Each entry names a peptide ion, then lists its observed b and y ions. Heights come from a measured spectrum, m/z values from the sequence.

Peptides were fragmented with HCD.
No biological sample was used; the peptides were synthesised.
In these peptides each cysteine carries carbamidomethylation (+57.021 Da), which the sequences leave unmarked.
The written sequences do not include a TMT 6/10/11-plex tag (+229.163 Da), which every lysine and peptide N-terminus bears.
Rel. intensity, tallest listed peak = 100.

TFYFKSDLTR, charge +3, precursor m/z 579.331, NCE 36
175.119 / 41% <y1>,
276.167 / 6% <y2>,
331.218 / 11% <b1>,
389.251 / 49% <y3>,
474.787 / 2% <y6(2+)>,
478.286 / 11% <b2>,
504.278 / 2% <y4>,
548.322 / 4% <y7(2+)>,
591.310 / 5% <y5>,
616.858 / 5% <b6(2+)>,
629.853 / 7% <y8(2+)>,
641.350 / 11% <b3>,
674.371 / 100% <b7(2+)>,
703.388 / 16% <y9(2+)>,
730.913 / 17% <b8(2+)>,
781.437 / 22% <b9(2+)>,
788.418 / 5% <b4>,
948.568 / 1% <y6>,
1095.636 / 1% <y7>,
1258.699 / 2% <y8>

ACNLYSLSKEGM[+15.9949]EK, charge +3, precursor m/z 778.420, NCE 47
301.207 / 67% <b1>,
376.276 / 48% <y1>,
461.238 / 48% <b2>,
505.318 / 27% <y2>,
575.281 / 100% <b3>,
688.365 / 55% <b4>,
748.421 / 5% <b9(2+)>,
851.428 / 29% <b5>,
938.460 / 25% <b6>,
1051.544 / 7% <b7>,
1138.576 / 6% <b8>

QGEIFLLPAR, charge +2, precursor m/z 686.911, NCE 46
175.119 / 61% <y1>,
246.156 / 4% <y2>,
343.209 / 29% <y3>,
358.229 / 23% <b1>,
415.250 / 13% <b2>,
456.293 / 9% <y4>,
544.293 / 100% <b3>,
569.377 / 5% <y5>,
657.377 / 75% <b4>,
716.445 / 6% <y6>,
804.445 / 52% <b5>,
829.529 / 8% <y7>,
917.529 / 11% <b6>,
1015.594 / 6% <y9>

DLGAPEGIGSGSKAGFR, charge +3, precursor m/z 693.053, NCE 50
175.119 / 30% <y1>,
322.187 / 3% <y2>,
345.197 / 96% <b1>,
379.209 / 6% <y3>,
450.246 / 9% <y4>,
458.281 / 30% <b2>,
515.303 / 100% <b3>,
548.309 / 1% <y9(2+)>,
586.340 / 80% <b4>,
633.362 / 2% <y11(2+)>,
683.393 / 2% <b5>,
746.409 / 3% <y13(2+)>,
807.504 / 1% <y5>,
812.435 / 10% <b6>,
869.457 / 11% <b7>,
894.536 / 2% <y6>,
951.557 / 3% <y7>,
1038.589 / 2% <y8>,
1039.562 / 1% <b9>,
1095.611 / 10% <y9>,
1265.716 / 5% <y11>,
1394.759 / 2% <y12>,
1491.812 / 3% <y13>

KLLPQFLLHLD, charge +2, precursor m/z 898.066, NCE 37
247.129 / 4% <y2>,
384.188 / 34% <y3>,
497.272 / 4% <y4>,
519.857 / 66% <b5(2+)>,
587.428 / 24% <b1>,
593.392 / 100% <b6(2+)>,
610.356 / 2% <y5>,
649.934 / 75% <b7(2+)>,
700.512 / 25% <b2>,
706.476 / 22% <b8(2+)>,
775.005 / 5% <b9(2+)>,
813.596 / 52% <b3>,
910.649 / 1% <b4>,
982.536 / 3% <y8>,
1038.708 / 13% <b5>,
1185.776 / 17% <b6>,
1298.860 / 19% <b7>,
1411.944 / 14% <b8>

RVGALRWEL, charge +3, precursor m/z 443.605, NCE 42
132.102 / 91% <y1>,
193.639 / 100% <b1(2+)>,
271.684 / 22% <b3(2+)>,
307.203 / 56% <b4(2+)>,
363.745 / 50% <b5(2+)>,
386.271 / 16% <b1>,
441.795 / 31% <b6(2+)>,
542.361 / 6% <b3>,
603.325 / 72% <y4>,
613.398 / 22% <b4>,
716.409 / 31% <y5>,
726.482 / 44% <b5>,
787.446 / 22% <y6>,
844.468 / 50% <y7>,
943.536 / 28% <y8>

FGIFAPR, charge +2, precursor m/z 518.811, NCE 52
175.119 / 49% <y1>,
272.172 / 29% <y2>,
343.209 / 9% <y3>,
377.239 / 29% <b1>,
434.260 / 100% <b2>,
490.277 / 5% <y4>,
547.344 / 45% <b3>,
603.361 / 1% <y5>,
660.383 / 4% <y6>,
694.413 / 7% <b4>

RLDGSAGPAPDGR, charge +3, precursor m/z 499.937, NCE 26
175.119 / 3% <y1>,
232.140 / 55% <y2>,
306.659 / 4% <y6(2+)>,
307.695 / 34% <b3(2+)>,
335.169 / 1% <y7(2+)>,
336.206 / 1% <b4(2+)>,
379.722 / 2% <b5(2+)>,
415.240 / 3% <b6(2+)>,
443.751 / 5% <b7(2+)>,
444.220 / 5% <y4>,
492.277 / 3% <b8(2+)>,
515.257 / 2% <y5>,
527.796 / 12% <b9(2+)>,
612.310 / 4% <y6>,
633.836 / 100% <b11(2+)>,
662.346 / 2% <b12(2+)>,
669.331 / 3% <y7>,
740.369 / 2% <y8>,
829.473 / 1% <b6>,
884.422 / 16% <y10>,
1054.584 / 1% <b9>

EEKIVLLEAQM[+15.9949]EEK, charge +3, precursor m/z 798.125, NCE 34
359.213 / 4% <b1>,
376.276 / 33% <y1>,
391.202 / 4% <y4(2+)>,
423.260 / 12% <b3(2+)>,
479.802 / 36% <b4(2+)>,
488.255 / 4% <b2>,
505.318 / 25% <y2>,
529.337 / 79% <b5(2+)>,
585.879 / 94% <b6(2+)>,
634.361 / 28% <y3>,
642.421 / 63% <b7(2+)>,
706.942 / 100% <b8(2+)>,
742.460 / 54% <b9(2+)>,
781.396 / 13% <y4>,
806.490 / 33% <b10(2+)>,
909.455 / 6% <y5>,
958.597 / 4% <b4>,
980.492 / 9% <y6>,
1057.666 / 6% <b5>,
1109.535 / 3% <y7>,
1170.750 / 4% <b6>,
1283.834 / 3% <b7>,
1412.876 / 3% <b8>

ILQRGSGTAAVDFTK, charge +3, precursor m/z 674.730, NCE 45
343.254 / 89% <b1>,
370.753 / 11% <b4(2+)>,
376.276 / 100% <y1>,
399.263 / 5% <b5(2+)>,
442.779 / 2% <b6(2+)>,
456.338 / 70% <b2>,
471.290 / 5% <b7(2+)>,
477.323 / 76% <y2>,
521.814 / 32% <b8(2+)>,
557.333 / 49% <b9(2+)>,
584.397 / 55% <b3>,
592.851 / 40% <b10(2+)>,
624.392 / 88% <y3>,
642.385 / 10% <b11(2+)>,
699.899 / 70% <b12(2+)>,
739.419 / 62% <y4>,
773.433 / 3% <b13(2+)>,
838.487 / 18% <y5>,
909.524 / 15% <y6>,
941.573 / 4% <b7>,
980.561 / 9% <y7>,
1042.621 / 9% <b8>,
1081.609 / 3% <y8>,
1113.658 / 13% <b9>,
1184.695 / 13% <b10>,
1225.663 / 5% <y10>,
1282.684 / 6% <y11>,
1283.763 / 6% <b11>,
1398.790 / 31% <b12>